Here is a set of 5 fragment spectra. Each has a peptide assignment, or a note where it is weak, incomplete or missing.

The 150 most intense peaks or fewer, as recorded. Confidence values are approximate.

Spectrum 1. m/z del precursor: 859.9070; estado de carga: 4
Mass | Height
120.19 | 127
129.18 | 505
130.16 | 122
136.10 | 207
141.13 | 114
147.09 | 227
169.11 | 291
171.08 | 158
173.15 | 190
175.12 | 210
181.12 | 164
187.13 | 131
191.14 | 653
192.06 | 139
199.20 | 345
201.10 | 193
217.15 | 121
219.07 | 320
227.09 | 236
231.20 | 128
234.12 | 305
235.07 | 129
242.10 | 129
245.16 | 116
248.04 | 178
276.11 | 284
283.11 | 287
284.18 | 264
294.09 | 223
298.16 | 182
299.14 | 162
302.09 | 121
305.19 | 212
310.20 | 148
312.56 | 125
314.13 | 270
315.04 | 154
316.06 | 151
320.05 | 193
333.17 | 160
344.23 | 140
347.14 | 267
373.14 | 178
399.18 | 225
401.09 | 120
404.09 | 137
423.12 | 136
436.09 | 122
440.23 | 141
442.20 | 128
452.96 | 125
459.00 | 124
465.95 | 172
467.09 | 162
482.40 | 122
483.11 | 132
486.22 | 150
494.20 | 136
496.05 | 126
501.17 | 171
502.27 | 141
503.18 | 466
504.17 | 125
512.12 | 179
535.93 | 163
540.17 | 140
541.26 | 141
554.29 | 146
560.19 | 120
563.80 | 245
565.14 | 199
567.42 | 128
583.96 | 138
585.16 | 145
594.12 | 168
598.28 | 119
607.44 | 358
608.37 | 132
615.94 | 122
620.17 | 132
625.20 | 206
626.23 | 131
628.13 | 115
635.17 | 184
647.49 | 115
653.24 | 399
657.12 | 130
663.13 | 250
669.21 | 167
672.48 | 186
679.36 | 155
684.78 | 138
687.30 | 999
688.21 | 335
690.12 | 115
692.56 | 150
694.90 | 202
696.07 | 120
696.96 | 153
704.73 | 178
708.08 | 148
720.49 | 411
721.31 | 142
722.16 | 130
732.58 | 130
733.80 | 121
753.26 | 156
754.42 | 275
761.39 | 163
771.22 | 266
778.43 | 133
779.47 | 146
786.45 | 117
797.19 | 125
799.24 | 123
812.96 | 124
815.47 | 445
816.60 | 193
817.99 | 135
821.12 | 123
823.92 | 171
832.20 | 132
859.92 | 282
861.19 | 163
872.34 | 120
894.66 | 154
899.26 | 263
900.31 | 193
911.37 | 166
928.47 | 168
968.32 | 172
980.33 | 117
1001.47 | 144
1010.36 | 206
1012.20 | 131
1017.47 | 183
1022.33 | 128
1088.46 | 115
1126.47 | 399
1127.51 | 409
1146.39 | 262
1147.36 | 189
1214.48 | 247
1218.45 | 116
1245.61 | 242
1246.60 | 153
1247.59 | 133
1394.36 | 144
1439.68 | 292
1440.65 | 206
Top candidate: AFQFVETHGEVCPANWT[Phospho]PESPTIKPSPTASK
P(correct): 90%
Close rivals: AFQFVET[Phospho]HGEVCPANWTPESPTIKPSPTASK (prob. 5%)
Intensity explained: 27% | Protein: Thioredoxin-dependent peroxide reductase, mitochondrial (Prdx3, P20108) | Order not fixed by the main ion series: A1-F2, V5-G9, E10-V11, C12-T17, P18-E19, P21-T22, P25-S26, P27-T28
Assignments, assuming the first: y7 at 687.30 | a2 at 191.14 | y5 at 503.18 | y8 at 815.47 | y14++ at 720.49 | y11 at 1126.47 | y12++ at 607.44 | y7 isotope at 688.21 | b2 at 219.07 | y2 at 234.12 | y14 at 1439.68 | b3 at 347.14 | b10 or y21++ at 1146.39 | b11 at 1245.61 | y1 at 147.09 | y3 at 305.19 | y14 isotope at 1440.65 | b2-H2O at 201.10 | y8 isotope at 816.60 | b9 at 1017.47 | y9 at 928.47 | b11 isotope at 1246.60 | y5-NH3 at 486.22 | b4 at 494.20 | y5 isotope at 504.17

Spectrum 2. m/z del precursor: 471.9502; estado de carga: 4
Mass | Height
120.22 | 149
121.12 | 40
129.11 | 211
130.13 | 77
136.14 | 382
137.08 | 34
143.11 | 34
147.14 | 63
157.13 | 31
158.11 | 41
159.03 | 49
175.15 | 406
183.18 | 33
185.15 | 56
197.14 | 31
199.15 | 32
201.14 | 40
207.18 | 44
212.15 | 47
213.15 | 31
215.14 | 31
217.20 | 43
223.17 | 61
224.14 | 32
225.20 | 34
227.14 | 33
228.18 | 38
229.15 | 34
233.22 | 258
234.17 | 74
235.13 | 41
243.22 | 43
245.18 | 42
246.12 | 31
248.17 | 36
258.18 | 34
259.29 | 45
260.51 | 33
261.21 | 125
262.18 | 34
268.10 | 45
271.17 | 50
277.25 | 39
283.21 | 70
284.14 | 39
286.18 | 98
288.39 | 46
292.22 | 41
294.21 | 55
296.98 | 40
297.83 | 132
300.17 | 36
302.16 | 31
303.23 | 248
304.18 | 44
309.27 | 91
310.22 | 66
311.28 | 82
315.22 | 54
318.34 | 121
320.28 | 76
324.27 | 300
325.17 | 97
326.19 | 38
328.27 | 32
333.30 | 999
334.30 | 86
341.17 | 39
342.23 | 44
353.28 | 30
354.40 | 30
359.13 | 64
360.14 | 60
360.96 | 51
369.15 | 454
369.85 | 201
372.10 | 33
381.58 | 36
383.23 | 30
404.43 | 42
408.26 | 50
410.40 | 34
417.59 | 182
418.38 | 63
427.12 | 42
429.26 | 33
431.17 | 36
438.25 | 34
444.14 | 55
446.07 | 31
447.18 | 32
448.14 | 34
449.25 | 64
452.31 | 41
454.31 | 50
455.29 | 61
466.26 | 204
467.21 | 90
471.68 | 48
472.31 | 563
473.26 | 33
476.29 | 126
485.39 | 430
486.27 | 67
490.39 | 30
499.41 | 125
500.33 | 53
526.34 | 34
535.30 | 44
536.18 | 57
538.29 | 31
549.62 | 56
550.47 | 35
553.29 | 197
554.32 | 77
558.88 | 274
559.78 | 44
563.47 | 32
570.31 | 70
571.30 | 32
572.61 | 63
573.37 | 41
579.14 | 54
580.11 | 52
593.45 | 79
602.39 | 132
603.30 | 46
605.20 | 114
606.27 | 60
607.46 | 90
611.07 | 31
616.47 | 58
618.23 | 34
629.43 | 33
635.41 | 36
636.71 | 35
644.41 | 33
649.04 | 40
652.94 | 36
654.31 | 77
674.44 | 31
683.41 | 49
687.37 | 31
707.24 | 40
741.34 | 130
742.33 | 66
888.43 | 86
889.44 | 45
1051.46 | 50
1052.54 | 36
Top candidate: SS[Phospho]FGYDPYFSTSYKR
P(correct): 45%
Close rivals: S[Phospho]SFGYDPYFSTSYKR (prob. 45%); SSFGY[Phospho]DPYFSTSYKR (prob. 10%)
Protein: Neurofilament light polypeptide (Nefl, P08551)
Assignments, assuming the first: y1 at 175.15 | Y immonium at 136.14 | y2 at 303.23 | y3 at 466.26 | y4 at 553.29 | b7++ at 417.59 | F immonium at 120.22 | y6 at 741.34 | y11+++ at 476.29 | b8++ at 499.41 | y2-NH3 at 286.18 | b10-H2O++ at 607.46 | y7 at 888.43 | y4 isotope at 554.32 | y5 at 654.31 | y8 at 1051.46 | y7 isotope at 889.44 | y8 isotope at 1052.54

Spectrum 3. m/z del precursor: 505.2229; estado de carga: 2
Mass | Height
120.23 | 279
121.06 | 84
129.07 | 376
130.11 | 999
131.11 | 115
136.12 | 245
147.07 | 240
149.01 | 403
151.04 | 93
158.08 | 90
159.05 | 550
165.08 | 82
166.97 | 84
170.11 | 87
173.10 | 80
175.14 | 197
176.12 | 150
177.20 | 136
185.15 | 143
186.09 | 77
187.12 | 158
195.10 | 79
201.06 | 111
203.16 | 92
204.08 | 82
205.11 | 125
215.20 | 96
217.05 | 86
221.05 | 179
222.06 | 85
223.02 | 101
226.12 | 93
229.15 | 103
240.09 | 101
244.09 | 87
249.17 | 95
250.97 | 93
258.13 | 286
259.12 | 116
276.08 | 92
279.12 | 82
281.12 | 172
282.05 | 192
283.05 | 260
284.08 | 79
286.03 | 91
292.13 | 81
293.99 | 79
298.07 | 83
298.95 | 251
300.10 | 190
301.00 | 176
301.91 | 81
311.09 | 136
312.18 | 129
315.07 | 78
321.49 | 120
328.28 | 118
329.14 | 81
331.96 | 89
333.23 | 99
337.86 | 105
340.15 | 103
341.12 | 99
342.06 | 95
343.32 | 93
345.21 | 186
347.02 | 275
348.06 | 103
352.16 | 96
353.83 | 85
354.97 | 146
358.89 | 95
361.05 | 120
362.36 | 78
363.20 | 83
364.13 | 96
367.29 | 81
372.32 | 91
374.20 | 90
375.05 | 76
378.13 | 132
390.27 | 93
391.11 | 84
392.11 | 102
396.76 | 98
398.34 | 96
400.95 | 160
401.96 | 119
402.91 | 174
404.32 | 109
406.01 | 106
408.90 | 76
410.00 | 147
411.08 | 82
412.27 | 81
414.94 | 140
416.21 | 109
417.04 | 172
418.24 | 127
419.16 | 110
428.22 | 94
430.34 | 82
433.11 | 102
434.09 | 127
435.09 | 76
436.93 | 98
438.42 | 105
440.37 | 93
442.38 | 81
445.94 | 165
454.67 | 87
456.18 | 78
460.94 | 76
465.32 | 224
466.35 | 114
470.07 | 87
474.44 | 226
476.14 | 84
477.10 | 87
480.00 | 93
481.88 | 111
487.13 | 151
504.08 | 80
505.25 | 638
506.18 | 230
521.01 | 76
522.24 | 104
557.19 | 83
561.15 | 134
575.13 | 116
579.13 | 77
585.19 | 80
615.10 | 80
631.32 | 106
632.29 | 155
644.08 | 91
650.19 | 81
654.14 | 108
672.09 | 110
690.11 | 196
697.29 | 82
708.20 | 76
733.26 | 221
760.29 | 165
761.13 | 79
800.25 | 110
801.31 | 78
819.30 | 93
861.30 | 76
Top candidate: QEPS[Phospho]AAPTK with an M+1 precursor
P(correct): 98%
Intensity explained: 13% | Protein: Protein phosphatase 1 regulatory subunit 12B (Ppp1r12b, Q8BG95) | Order not fixed by the main ion series: Q1-E2, P7-T8
Assignments: y1-NH3 at 130.11 | y1-H2O at 129.07 | b2 at 258.13 | y1 at 147.07 | y3 at 345.21 | y4 at 416.21 | y6 at 654.14 | b4 at 522.24 | b2-H2O at 240.09

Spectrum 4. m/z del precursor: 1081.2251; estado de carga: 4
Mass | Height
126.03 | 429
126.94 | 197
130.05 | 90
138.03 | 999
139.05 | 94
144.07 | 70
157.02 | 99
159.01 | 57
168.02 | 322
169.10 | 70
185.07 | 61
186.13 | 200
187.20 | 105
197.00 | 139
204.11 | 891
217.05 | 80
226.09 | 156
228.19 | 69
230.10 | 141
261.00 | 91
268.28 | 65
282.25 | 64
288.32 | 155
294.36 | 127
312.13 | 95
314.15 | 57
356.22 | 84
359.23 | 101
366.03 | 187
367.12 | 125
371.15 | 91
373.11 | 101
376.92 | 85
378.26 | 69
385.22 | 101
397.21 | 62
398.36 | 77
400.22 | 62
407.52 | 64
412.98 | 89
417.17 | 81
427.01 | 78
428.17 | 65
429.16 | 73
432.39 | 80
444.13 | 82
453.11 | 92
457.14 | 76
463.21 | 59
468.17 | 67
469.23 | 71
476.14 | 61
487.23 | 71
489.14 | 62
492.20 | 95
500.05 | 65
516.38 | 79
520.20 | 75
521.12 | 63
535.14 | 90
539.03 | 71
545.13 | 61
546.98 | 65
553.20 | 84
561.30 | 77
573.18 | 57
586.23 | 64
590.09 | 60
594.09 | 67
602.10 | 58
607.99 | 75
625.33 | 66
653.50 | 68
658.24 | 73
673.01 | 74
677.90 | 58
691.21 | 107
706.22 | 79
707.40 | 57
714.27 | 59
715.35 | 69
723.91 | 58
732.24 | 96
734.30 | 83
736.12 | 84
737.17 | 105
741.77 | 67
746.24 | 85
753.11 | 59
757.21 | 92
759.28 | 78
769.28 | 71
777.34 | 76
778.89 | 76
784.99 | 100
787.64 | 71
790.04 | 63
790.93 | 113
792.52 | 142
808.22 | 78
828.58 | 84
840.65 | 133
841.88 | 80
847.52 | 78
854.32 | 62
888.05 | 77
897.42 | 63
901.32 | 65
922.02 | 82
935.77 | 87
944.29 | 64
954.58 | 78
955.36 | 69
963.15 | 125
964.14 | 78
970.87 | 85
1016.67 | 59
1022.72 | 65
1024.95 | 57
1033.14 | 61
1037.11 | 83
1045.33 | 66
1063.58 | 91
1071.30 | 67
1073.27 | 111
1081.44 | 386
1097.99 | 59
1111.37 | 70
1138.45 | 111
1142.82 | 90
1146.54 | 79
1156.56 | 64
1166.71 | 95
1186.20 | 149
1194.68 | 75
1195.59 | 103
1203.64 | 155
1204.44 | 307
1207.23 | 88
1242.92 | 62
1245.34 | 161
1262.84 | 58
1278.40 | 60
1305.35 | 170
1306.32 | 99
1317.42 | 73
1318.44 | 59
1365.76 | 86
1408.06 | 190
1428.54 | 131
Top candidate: unassigned

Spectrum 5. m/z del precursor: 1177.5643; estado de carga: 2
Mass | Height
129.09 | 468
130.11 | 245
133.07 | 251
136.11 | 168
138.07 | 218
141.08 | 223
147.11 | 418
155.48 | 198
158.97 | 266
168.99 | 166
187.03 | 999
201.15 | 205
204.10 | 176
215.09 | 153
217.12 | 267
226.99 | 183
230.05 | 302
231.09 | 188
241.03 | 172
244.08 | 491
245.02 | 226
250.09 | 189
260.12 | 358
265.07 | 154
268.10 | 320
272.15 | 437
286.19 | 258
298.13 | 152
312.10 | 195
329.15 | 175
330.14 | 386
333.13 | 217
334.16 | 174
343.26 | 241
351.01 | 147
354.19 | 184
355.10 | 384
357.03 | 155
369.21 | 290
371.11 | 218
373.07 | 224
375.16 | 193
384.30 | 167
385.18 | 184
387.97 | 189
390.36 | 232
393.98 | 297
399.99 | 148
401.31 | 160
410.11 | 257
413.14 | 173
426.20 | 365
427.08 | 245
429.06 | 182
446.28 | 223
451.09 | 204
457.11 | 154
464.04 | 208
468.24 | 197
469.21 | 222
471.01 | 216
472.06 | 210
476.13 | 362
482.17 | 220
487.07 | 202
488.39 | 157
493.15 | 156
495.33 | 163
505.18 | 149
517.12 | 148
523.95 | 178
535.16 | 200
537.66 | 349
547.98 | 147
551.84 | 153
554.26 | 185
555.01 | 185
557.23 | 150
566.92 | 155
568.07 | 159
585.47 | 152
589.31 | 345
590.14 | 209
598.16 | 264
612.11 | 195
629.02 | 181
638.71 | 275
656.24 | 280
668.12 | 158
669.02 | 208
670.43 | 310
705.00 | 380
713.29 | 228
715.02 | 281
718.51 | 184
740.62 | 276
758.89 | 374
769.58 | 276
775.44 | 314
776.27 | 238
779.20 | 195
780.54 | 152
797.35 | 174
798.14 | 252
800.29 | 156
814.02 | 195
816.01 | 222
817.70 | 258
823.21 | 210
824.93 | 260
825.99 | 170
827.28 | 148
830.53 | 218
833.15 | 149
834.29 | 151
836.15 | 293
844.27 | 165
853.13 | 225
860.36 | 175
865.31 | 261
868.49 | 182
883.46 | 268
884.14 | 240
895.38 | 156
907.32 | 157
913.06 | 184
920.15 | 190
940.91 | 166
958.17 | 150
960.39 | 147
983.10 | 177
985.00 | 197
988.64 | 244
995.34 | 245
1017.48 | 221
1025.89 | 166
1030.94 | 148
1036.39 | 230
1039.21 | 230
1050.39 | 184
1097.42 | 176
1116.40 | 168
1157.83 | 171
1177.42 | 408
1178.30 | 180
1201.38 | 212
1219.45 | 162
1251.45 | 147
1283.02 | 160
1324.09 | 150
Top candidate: no confident match

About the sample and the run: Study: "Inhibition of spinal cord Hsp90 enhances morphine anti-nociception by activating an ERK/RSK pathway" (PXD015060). The sample was taken from Mus musculus. These spectra were measured on Orbitrap Fusion Lumos. MS2 resolution: low (0.5 m/z tolerance).